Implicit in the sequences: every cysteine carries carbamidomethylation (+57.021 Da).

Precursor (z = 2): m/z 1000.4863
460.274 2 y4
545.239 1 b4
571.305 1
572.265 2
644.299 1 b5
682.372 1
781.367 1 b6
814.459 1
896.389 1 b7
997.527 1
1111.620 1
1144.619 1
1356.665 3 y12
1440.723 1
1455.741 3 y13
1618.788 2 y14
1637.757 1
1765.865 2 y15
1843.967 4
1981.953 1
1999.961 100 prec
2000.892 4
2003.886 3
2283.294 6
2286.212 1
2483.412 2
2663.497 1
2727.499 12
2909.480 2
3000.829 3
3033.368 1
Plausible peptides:
1) SFFYVHDESLTVDIEAK (prob. 0.90)
Modified residues: none; Molecular formula: C92H134N20O30; Calculated mass: 1998.9575 Da; Share of listed intensity explained: 69%; Bond coverage: 7 of 16

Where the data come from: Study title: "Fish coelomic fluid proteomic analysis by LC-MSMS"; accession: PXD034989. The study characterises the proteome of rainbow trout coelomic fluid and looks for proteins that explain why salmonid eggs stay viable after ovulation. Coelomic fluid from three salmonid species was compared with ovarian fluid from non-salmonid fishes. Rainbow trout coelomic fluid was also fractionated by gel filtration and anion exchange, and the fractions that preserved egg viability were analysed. Proteins were digested with trypsin. Data acquired on timsTOF Pro.